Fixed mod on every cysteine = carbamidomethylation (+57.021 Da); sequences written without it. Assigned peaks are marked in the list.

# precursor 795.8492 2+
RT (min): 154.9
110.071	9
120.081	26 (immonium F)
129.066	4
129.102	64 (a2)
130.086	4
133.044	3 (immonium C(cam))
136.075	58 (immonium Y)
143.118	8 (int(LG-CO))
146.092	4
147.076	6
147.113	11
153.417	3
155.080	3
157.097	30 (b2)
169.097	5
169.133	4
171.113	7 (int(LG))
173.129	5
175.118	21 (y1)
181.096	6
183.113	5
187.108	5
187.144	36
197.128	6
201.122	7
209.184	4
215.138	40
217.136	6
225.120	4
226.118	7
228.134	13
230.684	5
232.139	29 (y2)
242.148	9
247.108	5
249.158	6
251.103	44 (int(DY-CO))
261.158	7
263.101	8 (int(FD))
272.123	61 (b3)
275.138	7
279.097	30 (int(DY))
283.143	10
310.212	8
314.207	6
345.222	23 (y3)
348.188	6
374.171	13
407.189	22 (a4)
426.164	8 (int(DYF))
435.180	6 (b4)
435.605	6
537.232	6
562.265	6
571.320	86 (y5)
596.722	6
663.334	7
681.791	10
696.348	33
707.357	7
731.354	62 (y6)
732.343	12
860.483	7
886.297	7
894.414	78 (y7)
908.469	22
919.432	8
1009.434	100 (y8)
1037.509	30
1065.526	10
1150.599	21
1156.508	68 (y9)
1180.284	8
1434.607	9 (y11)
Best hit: GVDYFDYCPELGR, probability 0.99
Modifications: only the fixed ones
Precursor mass error: +1.1 ppm
Taxon: Homo sapiens

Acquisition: The sample was prepared from Homo sapiens. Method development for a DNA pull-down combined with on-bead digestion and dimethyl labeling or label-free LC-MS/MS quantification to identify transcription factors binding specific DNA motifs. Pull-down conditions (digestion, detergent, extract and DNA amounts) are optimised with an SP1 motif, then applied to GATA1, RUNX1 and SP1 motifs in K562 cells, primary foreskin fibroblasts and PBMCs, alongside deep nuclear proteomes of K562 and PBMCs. The sample: strain: K562; treatment: none (nuclear proteome); extract: nuclear extract, FASP digest; method: label-free, UPS2 spike-in. Spectra were acquired by HCD fragmentation.